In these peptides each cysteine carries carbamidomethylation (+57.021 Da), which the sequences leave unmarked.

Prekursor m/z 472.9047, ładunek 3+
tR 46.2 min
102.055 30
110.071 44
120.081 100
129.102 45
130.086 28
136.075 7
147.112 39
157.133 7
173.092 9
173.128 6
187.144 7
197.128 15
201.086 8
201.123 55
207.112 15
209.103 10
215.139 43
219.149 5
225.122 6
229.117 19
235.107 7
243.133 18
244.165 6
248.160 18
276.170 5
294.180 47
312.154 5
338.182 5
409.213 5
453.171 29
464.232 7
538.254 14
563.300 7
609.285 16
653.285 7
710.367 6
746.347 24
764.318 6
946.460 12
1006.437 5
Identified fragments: [(147.112, "y1 +K"), (294.180, "y2 +F"), (538.254, "y4 +ED"), (609.285, "y5 +A"), (746.347, "y6 +H"), (946.460, "y8 +SL"), (229.117, "b2 +VE"), (129.102, "y1-18"), (130.086, "y1-17"), (276.170, "y2-18"), (201.123, "a2"), (173.092, "int(AE-28)"), (201.086, "int(AE)"), (209.103, "int(HA)"), (215.139, "int(EL-28)"), (225.122, "int(EL-18)"), (243.133, "int(EL)"), (338.182, "int(SLH)"), (453.171, "int(HAED)"), (102.055, "imm. E"), (110.071, "imm. H"), (120.081, "imm. F")]
Top candidate: VELESLHAEDFK
How sure: 0.99
Modifications: none | Elemental formula: C63H97N15O22 | Calculated monoisotopic mass: 1415.6933 Da | Explained intensity: 81% | Cleavages seen: 7 of 11 | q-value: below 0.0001

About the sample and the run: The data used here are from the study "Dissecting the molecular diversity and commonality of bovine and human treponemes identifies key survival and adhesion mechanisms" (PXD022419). Sample conditions: material: cell pellet. The proteins had been digested by trypsin. Data were collected on Q Exactive.